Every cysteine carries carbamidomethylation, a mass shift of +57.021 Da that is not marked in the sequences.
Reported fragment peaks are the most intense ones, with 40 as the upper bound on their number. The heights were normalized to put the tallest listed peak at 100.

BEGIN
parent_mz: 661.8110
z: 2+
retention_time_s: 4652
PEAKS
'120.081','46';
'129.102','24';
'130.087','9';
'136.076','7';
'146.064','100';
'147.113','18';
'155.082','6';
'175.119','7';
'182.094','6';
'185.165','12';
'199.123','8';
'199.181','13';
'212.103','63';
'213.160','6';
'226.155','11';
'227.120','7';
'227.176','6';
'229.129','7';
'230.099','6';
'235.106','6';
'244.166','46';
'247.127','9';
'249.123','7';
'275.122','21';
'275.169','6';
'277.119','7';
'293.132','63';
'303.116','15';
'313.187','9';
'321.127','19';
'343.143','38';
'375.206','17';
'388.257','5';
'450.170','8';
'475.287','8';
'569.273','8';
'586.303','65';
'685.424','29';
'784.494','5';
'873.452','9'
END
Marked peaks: Imm-F at 120.081, y1-H2O at 129.102, y1-NH3 at 130.087, a1 at 146.064, y1 at 147.113, internal-PN at 212.103, y2-H2O at 226.155, y2 at 244.166, internal-FE-CO at 249.123, internal-FE at 277.119, a2 at 293.132, b2-H2O at 303.116, b2 at 321.127, internal-PNM at 343.143, y3 at 375.206, b3 at 450.170, y5-NH3 at 569.273, y5 at 586.303, y8 at 873.452
Call: [Delta:H(2)C(2)]-M[Oxidation]FESSIPNMPK
Match confidence: 85%
Alternative assignments: another sequence or form, 15%
Mods: an acetaldehyde adduct on the N-terminus and oxidation on M1
Monoisotopic mass: 1321.6046 Da
Mass error: +2.1 ppm
Share of listed intensity explained: 75%
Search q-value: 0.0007
Taxon: Treponema denticola
Measured neutral mass: 1321.607 Da
Order not shown by the fragments: M1-F2, S4-I6, P7-N8

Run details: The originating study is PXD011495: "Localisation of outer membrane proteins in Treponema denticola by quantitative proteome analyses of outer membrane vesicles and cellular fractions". The biological material was derived from Treponema denticola ATCC 35405. The sample: strain: ATCC 35405. Proteolysis was carried out with trypsin. Fragmentation: HCD; instrument: Q Exactive.